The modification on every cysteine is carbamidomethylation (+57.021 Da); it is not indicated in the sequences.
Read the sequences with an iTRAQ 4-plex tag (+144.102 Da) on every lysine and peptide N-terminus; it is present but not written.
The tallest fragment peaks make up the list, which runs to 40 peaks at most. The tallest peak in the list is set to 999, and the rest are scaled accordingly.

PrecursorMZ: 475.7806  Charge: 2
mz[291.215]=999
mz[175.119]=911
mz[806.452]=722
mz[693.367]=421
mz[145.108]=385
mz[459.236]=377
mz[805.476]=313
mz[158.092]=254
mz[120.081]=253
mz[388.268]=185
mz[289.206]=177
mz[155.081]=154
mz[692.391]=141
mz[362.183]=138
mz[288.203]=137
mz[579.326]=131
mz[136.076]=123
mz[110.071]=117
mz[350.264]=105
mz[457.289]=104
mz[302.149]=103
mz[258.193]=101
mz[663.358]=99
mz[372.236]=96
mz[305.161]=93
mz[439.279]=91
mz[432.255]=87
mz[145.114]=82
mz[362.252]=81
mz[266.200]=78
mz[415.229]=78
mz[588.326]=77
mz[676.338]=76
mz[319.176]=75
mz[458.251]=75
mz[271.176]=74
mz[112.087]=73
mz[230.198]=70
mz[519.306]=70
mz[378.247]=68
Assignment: LNFSGLR - confident
Error: -0.1 ppm
Matched intensity: 44%
Taxon: Mus musculus
Measured neutral mass: 949.547 Da
Order taken from the database: S4-G5
Peak annotations:
175.119,y1 +R
288.203,y2 +L
432.255,y4 +SG
579.326,y5 +F
693.367,y6 +N
258.193,b1 +L
372.236,b2 +N
519.306,b3 +F
663.358,b5 +SG
158.092,y1-NH3
271.176,y2-NH3
415.229,y4-NH3
676.338,y6-NH3
588.326,b4-H2O
230.198,a1
112.087,immonium R-NH3
120.081,immonium F
145.108,intact tag

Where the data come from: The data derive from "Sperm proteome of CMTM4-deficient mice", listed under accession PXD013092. Sample organism: Mus musculus. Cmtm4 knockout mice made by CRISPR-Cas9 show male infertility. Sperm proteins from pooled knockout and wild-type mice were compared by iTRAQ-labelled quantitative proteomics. Sample details: material: sperm; itraq mix: Cmtm4 knockout and wild type. Protease used: trypsin. MS instrument: Q Exactive.